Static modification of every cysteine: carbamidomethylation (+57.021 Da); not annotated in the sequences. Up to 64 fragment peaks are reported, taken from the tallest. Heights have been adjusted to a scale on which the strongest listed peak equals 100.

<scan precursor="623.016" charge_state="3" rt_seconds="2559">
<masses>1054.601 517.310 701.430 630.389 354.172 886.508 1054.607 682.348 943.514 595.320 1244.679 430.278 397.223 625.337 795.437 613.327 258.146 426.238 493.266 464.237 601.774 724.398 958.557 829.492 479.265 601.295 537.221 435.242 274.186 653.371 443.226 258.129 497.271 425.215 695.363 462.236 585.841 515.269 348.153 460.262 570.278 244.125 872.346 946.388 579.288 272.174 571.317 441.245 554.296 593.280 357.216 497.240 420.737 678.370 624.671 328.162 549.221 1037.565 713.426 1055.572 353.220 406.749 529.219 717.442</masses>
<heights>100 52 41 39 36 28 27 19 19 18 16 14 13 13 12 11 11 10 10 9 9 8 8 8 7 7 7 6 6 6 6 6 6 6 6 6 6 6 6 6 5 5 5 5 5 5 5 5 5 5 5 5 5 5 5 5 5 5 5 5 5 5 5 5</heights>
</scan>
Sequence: AGQSVAVSLPAGQALSGVVR
Est. probability: 0.99
Lower-ranked matches: -
Elemental formula: C80H139N25O26
Theoretical neutral mass: 1866.0323 Da
Matched intensity: 53%
Bond coverage: 10 of 19
Organism: Caulobacter vibrioides
Measured neutral mass: 1866.026 Da
Identified fragments:
y11: 1054.601
y5: 517.310
y7: 701.430
y6: 630.389
y9: 886.508
b8-H2O: 682.348
b7-H2O: 595.320
y4: 430.278
b9-H2O: 795.437
b7: 613.327
SVA internal: 258.146
y8: 829.492
y9-NH3++: 435.242
y2: 274.186
b5: 443.226
b5-H2O: 425.215
SVAV internal: 357.216
b6-NH3: 497.240
AGQA internal: 328.162
y11-NH3: 1037.565

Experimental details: Organism: Caulobacter vibrioides NA1000. Sample conditions: strain: NA1000; medium: PYE. Proteins were proteolysed with trypsin. The instrument used was timsTOF Pro.